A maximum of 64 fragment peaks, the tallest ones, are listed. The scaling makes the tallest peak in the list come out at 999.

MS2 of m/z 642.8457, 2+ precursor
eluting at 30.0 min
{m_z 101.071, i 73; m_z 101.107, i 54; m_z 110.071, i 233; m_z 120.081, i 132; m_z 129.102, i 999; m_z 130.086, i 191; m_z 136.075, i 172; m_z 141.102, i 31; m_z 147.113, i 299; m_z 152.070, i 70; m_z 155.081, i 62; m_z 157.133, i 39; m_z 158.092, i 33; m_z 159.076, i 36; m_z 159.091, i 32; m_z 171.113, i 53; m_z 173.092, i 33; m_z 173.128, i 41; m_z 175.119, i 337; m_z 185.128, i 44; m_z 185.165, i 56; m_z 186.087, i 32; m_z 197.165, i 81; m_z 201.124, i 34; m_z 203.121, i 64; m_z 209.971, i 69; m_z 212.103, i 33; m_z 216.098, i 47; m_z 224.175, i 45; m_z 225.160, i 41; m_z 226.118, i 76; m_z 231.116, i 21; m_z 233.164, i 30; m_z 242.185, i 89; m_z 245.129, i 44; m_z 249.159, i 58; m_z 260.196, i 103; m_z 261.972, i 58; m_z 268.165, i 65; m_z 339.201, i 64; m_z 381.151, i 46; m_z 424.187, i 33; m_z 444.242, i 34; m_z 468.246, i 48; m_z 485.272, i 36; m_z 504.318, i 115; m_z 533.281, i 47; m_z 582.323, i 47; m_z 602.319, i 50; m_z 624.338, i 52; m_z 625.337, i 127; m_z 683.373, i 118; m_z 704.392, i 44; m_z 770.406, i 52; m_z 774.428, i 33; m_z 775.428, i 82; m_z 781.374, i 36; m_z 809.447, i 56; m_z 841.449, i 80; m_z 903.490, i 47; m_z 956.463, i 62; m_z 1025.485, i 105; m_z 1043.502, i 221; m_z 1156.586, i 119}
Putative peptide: no peptide assigned
Observed mass: 1283.677 Da

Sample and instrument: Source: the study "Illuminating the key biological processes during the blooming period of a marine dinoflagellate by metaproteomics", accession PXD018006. The sample comes from Prorocentrum donghaiense. Digestion was done with trypsin. MS/MS on Q Exactive HF, fragmentation by HCD.